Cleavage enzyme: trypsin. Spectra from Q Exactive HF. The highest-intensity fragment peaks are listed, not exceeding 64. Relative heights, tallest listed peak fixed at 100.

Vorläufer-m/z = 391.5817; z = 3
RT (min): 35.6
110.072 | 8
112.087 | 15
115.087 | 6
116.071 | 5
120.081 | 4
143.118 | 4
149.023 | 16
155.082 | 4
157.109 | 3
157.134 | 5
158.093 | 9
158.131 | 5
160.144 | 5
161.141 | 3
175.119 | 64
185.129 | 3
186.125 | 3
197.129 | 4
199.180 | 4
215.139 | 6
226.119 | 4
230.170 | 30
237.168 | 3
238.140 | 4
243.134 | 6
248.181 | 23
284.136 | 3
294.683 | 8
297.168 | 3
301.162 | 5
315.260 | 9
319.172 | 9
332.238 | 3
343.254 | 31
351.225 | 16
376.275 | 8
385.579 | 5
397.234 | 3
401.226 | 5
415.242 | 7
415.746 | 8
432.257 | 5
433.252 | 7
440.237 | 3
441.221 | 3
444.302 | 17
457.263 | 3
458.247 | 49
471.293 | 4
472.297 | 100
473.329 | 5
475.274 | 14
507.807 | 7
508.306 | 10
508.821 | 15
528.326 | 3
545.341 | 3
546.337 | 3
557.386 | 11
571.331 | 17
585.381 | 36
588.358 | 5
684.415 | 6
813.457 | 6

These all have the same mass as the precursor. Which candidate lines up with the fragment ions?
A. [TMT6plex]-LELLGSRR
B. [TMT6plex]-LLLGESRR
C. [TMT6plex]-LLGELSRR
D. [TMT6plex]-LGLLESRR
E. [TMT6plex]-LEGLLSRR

A

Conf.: 0.99
Marked peaks: [(112.09, "imm. R-NH3"), (157.11, "y1-H2O"), (158.09, "y1-NH3"), (175.12, "y1"), (215.14, "int EL-CO"), (230.17, "tag ion"), (238.14, "y4(2+)"), (243.13, "int EL"), (294.68, "y5(2+)"), (301.16, "int GSR"), (315.26, "a1"), (343.25, "b1"), (351.23, "y6(2+)"), (385.58, "parent-H2O(3+)"), (401.23, "y3-NH3"), (415.75, "y7(2+)"), (444.30, "a2"), (457.26, "y4-H2O"), (458.25, "y4-NH3"), (472.30, "b2"), (475.27, "y4"), (557.39, "a3"), (571.33, "y5-NH3"), (585.38, "b3"), (588.36, "y5"), (684.42, "y6-NH3"), (813.46, "y7-NH3")]